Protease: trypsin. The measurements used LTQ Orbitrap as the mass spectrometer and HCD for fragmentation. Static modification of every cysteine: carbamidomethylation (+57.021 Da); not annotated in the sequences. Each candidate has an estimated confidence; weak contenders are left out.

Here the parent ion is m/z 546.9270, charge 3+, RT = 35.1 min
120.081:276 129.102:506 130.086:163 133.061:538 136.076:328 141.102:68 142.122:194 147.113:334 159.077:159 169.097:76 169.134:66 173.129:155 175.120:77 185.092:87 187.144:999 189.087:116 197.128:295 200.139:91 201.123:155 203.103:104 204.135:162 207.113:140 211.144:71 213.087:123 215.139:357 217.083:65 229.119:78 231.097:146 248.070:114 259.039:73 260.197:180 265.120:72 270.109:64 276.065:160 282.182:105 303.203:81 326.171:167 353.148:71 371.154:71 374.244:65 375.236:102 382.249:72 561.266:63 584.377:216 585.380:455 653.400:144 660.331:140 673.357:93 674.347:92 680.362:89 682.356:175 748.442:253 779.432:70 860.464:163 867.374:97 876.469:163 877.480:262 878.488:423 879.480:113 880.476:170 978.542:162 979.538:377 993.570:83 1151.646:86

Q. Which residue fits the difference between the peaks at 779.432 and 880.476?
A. For a gap of 101.044, the match is threonine (T), with residue mass 101.048.

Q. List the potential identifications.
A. DCPDGTLTVEEFKK
Estimated confidence: 0.99

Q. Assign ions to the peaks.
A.
y1 +K 147.113
y5 680.362
y6 +V 779.432
y7 +T 880.476
y8 +L 993.570
y10 +GT 1151.646
y12^2 +PD 682.356
b2 +DC 276.065
y1-H2O 129.102
y1-NH3 130.086
y12-H2O^2 673.357
a2 248.070
imm. F 120.081

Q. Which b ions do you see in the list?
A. b2.

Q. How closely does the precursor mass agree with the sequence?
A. The theoretical value, m/z 546.9275, yields a relative error of -0.9 ppm.